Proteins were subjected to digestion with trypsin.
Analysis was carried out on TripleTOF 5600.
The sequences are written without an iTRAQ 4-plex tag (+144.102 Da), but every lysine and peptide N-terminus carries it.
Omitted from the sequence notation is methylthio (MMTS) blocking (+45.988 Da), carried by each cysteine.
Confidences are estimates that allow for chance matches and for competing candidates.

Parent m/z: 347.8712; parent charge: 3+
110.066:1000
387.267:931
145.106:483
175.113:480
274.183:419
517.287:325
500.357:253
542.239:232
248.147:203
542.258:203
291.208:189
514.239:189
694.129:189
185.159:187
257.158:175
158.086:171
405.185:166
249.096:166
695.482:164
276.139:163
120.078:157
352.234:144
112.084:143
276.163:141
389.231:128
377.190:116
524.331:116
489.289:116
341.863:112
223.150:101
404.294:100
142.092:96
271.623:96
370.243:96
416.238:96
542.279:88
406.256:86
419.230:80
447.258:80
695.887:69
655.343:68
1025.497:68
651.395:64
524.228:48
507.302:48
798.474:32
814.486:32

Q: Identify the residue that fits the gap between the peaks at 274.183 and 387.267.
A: The observed gap, 113.084, agrees with the residue mass of leucine or isoleucine (L/I), 113.084.

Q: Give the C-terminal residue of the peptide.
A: Arginine, R.

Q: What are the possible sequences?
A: {"MEHLLVR": "fairly high"}

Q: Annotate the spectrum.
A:
m/z 387.27: y3
m/z 274.18: y2
m/z 500.36: y4
m/z 542.26: b3
m/z 257.16: y2-NH3
m/z 405.19: b2
m/z 377.19: a2
m/z 341.86: parent-H2O+++
m/z 370.24: y3-NH3
m/z 655.34: b4

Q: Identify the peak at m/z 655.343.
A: At m/z 655.343 the ion is b4, which denotes the first 4 residues (MEHL), charge 1+.